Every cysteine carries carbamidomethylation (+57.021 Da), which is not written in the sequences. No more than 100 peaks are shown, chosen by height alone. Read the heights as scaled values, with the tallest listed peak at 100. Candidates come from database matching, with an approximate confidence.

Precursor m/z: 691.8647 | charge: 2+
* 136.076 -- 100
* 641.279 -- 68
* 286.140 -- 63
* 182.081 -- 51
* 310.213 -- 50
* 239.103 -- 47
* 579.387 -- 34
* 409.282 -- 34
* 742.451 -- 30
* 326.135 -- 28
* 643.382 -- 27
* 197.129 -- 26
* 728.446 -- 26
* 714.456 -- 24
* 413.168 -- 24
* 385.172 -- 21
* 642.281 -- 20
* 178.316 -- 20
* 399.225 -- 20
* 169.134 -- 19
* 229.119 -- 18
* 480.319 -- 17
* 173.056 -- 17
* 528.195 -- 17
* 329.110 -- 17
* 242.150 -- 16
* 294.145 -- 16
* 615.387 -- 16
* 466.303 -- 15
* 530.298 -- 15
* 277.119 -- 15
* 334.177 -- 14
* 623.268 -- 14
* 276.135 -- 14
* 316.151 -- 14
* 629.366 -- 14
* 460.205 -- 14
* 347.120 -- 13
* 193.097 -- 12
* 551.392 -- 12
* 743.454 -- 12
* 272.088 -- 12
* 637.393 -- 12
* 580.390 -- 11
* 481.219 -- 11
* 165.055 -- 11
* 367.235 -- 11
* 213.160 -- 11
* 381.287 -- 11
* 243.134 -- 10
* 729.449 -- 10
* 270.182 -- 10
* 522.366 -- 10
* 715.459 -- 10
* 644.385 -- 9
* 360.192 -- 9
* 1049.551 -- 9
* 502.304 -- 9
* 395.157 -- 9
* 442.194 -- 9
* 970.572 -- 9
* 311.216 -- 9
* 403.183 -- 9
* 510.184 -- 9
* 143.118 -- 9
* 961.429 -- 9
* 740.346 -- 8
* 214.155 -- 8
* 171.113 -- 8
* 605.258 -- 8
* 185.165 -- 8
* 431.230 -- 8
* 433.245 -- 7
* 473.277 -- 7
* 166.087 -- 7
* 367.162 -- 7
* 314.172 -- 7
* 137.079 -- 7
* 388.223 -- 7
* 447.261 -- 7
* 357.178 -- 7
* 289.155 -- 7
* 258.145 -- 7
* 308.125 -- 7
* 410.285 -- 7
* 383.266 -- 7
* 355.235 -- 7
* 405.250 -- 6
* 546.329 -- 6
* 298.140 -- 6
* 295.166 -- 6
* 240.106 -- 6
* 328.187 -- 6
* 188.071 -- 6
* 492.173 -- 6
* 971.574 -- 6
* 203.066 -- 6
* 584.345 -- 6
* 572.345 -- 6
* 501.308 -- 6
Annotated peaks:
- 182.08: y1
- 239.10: y2
- 326.14: y3
- 413.17: y4
- 528.20: y5
- 641.28: y6
- 740.35: y7
- 1049.55: y10
- 171.11: b2
- 334.18: b3
- 431.23: b4
- 530.30: b5
- 643.38: b6
- 742.45: b7
- 970.57: b9
- 308.13: y3-H2O
- 395.16: y4-H2O
- 510.18: y5-H2O
- 623.27: y6-H2O
- 143.12: a2
- 502.30: a5
- 615.39: a6
- 714.46: a7
- 298.14: int. IDS-H2O
- 310.21: int. PVL
- 316.15: int. IDS
- 328.19: int. VID
- 347.12: int. DSSG
- 360.19: int. YPV
- 403.18: int. IDSS
- 409.28: int. PVLV
- 473.28: int. LYPV
- 522.37: int. PVLVI
- 637.39: int. PVLVID
- 136.08: Y immonium
- 137.08: Y immonium isotope
- 240.11: y2 isotope
- 311.22: int. PVL isotope
- 410.29: int. PVLV isotope
- 642.28: y6 isotope
- 644.39: b6 isotope
- 715.46: a7 isotope
- 743.45: b7 isotope
- 971.57: b9 isotope
Best match: GLYPVLVIDSSGY (0.99)
Modified residues: none | Chemical formula: C65H99N13O20 | Calculated monoisotopic mass: 1381.7129 Da | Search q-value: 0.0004 | Protein: Polymeric immunoglobulin receptor (PIGR, P01833) | Location: 170-182 | Taxon: Homo sapiens | Order not fixed by the main ion series: G1-L2

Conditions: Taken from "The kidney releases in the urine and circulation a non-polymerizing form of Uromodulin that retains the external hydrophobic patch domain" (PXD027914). Biological source: Homo sapiens. Sample details: method: Orbitrap Fusion Lumos, chymotrypsin digest, EThcD. Peptides were generated by digestion with chymotrypsin. Fragmentation type: HCD.